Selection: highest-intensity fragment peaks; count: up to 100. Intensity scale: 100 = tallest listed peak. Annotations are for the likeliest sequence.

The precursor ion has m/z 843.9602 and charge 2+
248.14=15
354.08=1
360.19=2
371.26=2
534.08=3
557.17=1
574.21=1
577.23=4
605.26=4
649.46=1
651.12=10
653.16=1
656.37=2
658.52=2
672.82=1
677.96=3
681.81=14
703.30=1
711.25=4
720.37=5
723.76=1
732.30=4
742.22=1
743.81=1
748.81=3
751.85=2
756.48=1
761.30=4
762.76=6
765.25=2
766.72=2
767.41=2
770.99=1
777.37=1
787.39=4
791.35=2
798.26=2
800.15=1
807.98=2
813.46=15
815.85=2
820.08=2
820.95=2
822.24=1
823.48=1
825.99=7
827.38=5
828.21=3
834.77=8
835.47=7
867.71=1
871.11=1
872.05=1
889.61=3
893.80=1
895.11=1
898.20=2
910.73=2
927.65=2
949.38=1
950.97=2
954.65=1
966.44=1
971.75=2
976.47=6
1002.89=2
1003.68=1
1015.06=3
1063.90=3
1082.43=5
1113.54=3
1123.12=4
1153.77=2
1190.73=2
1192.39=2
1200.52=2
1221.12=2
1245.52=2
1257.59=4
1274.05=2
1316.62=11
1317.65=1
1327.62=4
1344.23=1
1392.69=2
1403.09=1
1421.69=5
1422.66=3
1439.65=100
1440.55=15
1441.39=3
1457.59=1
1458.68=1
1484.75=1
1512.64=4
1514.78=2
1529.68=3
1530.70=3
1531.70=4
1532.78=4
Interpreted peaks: y4+ 534.08, y5+ 605.26, b5+ 711.25, y7+ 761.30, y9+ 976.47, b9+ 1082.43, y10+ 1113.54, y11+ 1200.52, y12+ 1257.59, b11+ 1316.62, b11+ isotope 1317.65, y13-NH3+ 1327.62, b13+ 1512.64
Peptide: [TMT6plex]-LSGSHSQGVAYPVR
ID confidence: 0.99
Runners-up: n/a
Modifications: a TMT 6/10/11-plex tag on the N-terminus; Chemical formula: C71[13C]4H120N21[15N]O22; Backbone bonds with an ion: 9 of 13; Protein match: Basement membrane-specific heparan sulfate proteoglycan core protein (HSPG2, P98160); Residues: 2524-2537; Neutral mass: 1685.906 Da; Order not shown by the fragments: L1-S2, S6-Q7, G8-V9, P12-V13

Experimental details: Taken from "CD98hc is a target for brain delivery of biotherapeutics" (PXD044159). The material is from Homo sapiens. The peptides result from digestion with trypsin. Mass spectrometer: Orbitrap Fusion. Fragmentation method: CID. Low-resolution MS/MS; allow 0.5 m/z on fragment masses.